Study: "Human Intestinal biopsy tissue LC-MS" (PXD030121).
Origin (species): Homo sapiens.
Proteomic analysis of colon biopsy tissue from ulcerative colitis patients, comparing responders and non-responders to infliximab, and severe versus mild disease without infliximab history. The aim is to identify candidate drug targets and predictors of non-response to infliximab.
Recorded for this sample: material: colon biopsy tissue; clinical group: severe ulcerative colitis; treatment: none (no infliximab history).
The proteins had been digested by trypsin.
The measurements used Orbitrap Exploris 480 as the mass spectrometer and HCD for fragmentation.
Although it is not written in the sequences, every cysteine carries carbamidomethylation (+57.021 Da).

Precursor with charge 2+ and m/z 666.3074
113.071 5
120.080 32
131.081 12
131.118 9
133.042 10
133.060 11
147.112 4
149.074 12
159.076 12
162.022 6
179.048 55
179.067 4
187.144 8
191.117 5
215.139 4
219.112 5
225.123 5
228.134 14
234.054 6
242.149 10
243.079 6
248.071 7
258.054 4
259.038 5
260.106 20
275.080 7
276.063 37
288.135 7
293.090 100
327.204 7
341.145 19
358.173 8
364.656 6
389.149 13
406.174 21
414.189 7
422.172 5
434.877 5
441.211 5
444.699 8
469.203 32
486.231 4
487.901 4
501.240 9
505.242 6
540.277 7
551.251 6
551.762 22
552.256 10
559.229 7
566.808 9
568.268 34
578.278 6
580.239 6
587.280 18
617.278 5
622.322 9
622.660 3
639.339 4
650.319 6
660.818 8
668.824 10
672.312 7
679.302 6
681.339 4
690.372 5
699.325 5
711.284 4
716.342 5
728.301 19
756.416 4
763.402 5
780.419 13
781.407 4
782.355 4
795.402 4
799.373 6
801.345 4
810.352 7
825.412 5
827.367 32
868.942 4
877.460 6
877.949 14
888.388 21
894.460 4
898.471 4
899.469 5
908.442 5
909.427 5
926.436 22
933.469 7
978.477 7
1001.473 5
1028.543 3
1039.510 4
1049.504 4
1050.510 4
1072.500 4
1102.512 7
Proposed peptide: MQPDQQVVINC
Reliability: 99%
Modifications: only the fixed ones
Monoisotopic mass: 1330.6010 Da
Precursor error: -0.5 ppm
Explained intensity: 45%
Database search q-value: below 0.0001
Neutral mass: 1330.600 Da
Peptide ends: one end was not made by the enzyme
Order taken from the database: M1-Q2, P3-Q6
Matched peaks: {"y1": 179.048, "y2": 293.090, "y3": 406.174, "y4": 505.242, "y9": 1072.500, "b2": 260.106, "b6": 728.301, "b7": 827.367, "b8": 926.436, "y2-H2O": 275.080, "y2-NH3": 276.063, "y3-NH3": 389.149, "y5-NH3": 587.280, "b2-NH3": 243.079, "a7": 799.373, "internal-QVV": 327.204, "internal-QPD": 341.145, "internal-QPDQ": 469.203, "internal-PDQQV": 568.268, "imm C(cam)": 133.042}